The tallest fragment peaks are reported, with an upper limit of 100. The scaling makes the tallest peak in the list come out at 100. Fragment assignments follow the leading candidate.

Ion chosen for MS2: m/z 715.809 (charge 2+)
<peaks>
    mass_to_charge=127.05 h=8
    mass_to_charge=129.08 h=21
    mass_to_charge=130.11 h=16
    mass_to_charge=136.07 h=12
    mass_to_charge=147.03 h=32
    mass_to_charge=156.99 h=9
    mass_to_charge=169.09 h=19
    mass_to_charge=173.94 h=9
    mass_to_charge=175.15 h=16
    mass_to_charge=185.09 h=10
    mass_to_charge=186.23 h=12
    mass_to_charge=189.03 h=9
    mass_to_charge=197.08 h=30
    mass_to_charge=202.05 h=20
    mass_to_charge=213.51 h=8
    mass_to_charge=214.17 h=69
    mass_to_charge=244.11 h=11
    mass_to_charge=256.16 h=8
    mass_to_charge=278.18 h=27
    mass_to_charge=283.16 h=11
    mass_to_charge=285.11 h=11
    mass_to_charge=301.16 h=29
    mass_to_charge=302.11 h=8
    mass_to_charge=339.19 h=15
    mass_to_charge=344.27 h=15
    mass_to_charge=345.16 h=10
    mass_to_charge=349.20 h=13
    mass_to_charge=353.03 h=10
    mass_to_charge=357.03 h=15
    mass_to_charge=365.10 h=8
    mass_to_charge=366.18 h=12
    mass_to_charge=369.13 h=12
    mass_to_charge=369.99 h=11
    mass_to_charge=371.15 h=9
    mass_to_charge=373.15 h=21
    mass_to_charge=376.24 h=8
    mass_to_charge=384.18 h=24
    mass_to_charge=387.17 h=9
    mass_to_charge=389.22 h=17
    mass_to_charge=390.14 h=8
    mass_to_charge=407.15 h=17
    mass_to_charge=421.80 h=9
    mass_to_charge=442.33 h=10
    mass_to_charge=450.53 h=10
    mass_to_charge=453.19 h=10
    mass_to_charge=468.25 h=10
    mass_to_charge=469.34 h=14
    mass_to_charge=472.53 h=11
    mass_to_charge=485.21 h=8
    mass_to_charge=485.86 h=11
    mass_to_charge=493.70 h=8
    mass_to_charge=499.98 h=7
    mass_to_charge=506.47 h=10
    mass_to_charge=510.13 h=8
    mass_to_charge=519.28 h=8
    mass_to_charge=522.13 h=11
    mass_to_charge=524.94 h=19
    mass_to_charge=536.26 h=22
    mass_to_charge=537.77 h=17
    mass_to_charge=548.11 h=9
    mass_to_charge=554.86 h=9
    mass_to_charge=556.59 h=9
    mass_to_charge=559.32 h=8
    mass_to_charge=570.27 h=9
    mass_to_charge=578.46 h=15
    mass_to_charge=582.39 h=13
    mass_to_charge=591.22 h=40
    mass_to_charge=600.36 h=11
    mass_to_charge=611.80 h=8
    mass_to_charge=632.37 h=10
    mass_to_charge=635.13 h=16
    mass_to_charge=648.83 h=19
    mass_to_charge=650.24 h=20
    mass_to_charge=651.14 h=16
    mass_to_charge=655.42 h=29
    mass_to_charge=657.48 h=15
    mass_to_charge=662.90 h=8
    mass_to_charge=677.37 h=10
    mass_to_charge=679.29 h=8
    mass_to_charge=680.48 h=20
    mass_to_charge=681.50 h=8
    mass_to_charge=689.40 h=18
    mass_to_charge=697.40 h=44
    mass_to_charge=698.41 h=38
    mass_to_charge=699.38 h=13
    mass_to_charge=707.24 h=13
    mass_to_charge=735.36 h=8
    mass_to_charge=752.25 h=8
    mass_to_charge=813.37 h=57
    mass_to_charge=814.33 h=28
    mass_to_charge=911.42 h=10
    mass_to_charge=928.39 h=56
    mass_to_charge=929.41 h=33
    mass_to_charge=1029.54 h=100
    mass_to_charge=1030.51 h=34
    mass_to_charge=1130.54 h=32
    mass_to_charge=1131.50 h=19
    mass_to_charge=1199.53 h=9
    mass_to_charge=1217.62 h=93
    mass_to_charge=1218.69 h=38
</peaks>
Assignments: {"y1": 147.03, "y2": 278.18, "y4": 536.26, "y5": 650.24, "y6": 813.37, "y7": 928.39, "y8": 1029.54, "y9": 1130.54, "y10": 1217.62, "b2": 214.17, "b3": 301.16, "y1-H2O": 129.08, "y3-H2O": 389.22, "y4-NH3": 519.28, "y10-H2O": 1199.53, "b2-NH3": 197.08, "b3-H2O": 283.16, "b4-H2O": 384.18, "b5-H2O": 485.21, "a2": 186.23, "y3 or y6^2": 407.15, "b6-H2O or y10-H2O^2": 600.36, "immonium Y": 136.07, "y6 13C": 814.33, "y7 13C": 929.41, "y8 13C": 1030.51, "y9 13C": 1131.50, "y10 13C": 1218.69}
Top hit: VNSTTDYNEEMK
Estimated confidence: 99%
Formula: C58H91N15O25S
Calculated mass: 1429.6031 Da
Bond coverage: 9 of 11
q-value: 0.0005
From protein: Peptidase S1 and S6 chymotrypsin/Hap (Ccel_1938, B8I3E3)
Location: 338-349
Protein's organism: Ruminiclostridium cellulolyticum
Observed mass: 1429.603 Da

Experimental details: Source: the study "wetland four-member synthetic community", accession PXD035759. Experimental condition: organism: Ruminiclostridium cellulolyticum + Desulfovibrio vulgaris + Methanospirillum hungatei + Methanosaeta concilii; strain: H10 + Hildenborough + JF-1 + GP6; material: cells (quad-culture cell pellet); medium: modified VM medium with 10 g/L cellulose. The proteins underwent trypsin digestion. Spectra from LTQ Orbitrap Elite, fragmentation method HCD. Fragments were measured at unit resolution, so match them within 0.5 m/z.